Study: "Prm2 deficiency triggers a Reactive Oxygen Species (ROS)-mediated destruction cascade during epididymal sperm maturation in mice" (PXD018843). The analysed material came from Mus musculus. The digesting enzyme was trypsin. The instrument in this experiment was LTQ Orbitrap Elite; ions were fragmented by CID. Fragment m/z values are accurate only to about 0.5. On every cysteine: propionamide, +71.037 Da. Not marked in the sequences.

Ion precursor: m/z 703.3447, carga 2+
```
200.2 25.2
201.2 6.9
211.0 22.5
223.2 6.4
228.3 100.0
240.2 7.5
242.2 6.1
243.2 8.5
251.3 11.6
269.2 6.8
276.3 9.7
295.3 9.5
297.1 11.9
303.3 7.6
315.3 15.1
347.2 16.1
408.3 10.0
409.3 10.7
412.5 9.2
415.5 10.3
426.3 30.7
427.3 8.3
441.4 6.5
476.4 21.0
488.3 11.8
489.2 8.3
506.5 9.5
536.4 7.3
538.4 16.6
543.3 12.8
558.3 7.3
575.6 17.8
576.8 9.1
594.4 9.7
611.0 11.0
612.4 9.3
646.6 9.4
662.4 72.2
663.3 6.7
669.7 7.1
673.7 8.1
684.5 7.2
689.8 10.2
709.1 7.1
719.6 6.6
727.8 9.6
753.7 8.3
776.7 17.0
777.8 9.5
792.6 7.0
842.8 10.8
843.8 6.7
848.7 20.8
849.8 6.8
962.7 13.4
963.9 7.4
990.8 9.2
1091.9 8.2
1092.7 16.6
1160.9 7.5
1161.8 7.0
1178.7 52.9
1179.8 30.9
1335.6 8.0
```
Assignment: NLSENSVSVEAEK
Confidence: 99%
Formula: C57H96N16O25
Monoisotopic mass: 1404.6733 Da
Explained intensity: 51%
Bonds covered: 10 of 12
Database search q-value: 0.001
Protein: Arrestin domain-containing protein 5 (Arrdc5, Q497K5)
Location: 150-162
Neutral mass: 1404.675 Da
Stretches of unproven order: S6-V7, E12-K13
Annotated peaks:
  200.2 a2
  228.3 b2
  276.3 y2
  315.3 b3
  347.2 y3
  426.3 b4-H2O
  476.4 y4
  575.6 y5
  646.6 y12++
  662.4 y6
  663.3 y6 M+1
  848.7 y8
  849.8 y8 M+1
  962.7 y9
  963.9 y9 M+1
  1178.7 y11
  1179.8 y11 M+1